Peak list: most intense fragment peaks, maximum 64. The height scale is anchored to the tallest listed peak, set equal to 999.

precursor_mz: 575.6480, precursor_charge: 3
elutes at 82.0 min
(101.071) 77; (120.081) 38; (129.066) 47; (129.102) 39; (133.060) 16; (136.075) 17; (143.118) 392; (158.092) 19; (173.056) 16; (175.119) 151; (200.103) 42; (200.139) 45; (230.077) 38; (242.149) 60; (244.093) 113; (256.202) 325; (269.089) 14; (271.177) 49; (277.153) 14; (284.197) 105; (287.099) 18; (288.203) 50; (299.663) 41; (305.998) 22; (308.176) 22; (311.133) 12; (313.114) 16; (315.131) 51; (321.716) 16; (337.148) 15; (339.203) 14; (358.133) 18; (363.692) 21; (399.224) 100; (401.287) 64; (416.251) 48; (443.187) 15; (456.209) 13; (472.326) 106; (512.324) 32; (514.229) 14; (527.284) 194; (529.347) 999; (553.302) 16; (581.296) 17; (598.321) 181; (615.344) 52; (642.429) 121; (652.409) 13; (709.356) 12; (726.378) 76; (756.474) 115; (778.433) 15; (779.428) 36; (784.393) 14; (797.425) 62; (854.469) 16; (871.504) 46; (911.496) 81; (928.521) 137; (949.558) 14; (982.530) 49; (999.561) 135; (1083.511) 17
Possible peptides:
  [Carbamidomethyl]-LLDQAQAGDNIGALLR, medium
Fragment ions: 101.071: Imm-Q | 129.066: int AG | 143.118: a1 | 158.092: y1-NH3 | 173.056: int GD | 175.119: y1 | 200.103: int QA | 230.077: int DN | 242.149: int IGA | 244.093: int DQ | 256.202: a2 | 271.177: y2-NH3 | 284.197: b2 | 287.099: int GDN | 288.203: y2 | 315.131: int DQA | 321.716: y6++ | 358.133: int AGDN | 399.224: b3 | 401.287: y3 | 443.187: int DQAQ | 472.326: y4 | 512.324: y5-NH3 | 527.284: b4 | 529.347: y5 | 581.296: b5-NH3 | 598.321: b5 | 642.429: y6 | 709.356: b6-NH3 | 726.378: b6 | 756.474: y7 | 797.425: b7 | 854.469: y8-NH3 | 871.504: y8 | 911.496: y9-NH3 | 928.521: y9 | 982.530: y10-NH3 | 999.561: y10 | 1083.511: b10

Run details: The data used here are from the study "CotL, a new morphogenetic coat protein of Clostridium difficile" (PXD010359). The sample is from Clostridioides difficile 630. Conditions of this sample: strain: 630; material: spores; extract: total spore proteins, urea 8 M. The peptides result from digestion with trypsin. Instrument and fragmentation method: Q Exactive HF, HCD.